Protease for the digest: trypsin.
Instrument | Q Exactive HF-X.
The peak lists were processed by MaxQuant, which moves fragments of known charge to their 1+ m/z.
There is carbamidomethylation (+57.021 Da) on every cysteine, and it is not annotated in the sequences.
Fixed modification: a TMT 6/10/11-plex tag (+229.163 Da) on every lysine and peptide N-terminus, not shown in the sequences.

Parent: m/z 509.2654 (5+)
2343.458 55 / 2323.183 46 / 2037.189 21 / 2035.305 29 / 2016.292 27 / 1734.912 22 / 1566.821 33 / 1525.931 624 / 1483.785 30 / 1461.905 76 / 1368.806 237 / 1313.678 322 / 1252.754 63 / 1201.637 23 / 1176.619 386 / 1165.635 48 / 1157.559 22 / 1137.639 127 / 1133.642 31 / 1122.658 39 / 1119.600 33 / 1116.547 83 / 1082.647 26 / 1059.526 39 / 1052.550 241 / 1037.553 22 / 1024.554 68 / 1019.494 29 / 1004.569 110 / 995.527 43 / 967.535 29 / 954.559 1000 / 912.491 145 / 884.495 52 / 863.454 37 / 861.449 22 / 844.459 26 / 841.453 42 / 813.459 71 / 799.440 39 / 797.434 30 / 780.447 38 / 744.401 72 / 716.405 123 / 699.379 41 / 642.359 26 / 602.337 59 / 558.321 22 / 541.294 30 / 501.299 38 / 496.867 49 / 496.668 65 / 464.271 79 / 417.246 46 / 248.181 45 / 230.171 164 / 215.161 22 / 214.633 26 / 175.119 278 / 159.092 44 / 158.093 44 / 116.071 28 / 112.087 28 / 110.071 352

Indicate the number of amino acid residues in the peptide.
Its length is 18 residues.

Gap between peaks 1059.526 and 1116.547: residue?
The peaks are 57.021 apart, matching glycine (G) with residue mass 57.021.

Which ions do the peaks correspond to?
110.071 (imm. H); 112.087 (imm. R-NH3); 158.093 (y1-NH3); 159.092 (imm. W); 175.119 (y1); 230.171 (tag ion); 501.299 (b2); 541.294 (b3-NH3); 558.321 (b3); 716.405 (a4); 744.401 (b4); 813.459 (a5); 841.453 (b5); 884.495 (a6); 912.491 (b6); 995.527 (b7-CH4SO); 1004.569 (y6); 1052.550 (b8-CH4SO); 1059.526 (b7); 1116.547 (b8); 1119.600 (y7); 1165.635 (b9-CH4SO); 1176.619 (y8); 1313.678 (y9); 1483.785 (y11); 1566.821 (y12-CH4SO); 1734.912 (y14-CH4SO)

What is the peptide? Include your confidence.
RDGWPAM[Oxidation]GIHGDKSQQER
Confidence: almost certain, 99%

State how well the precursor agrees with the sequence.
Calculated m/z: 509.2655; error: -0.2 ppm.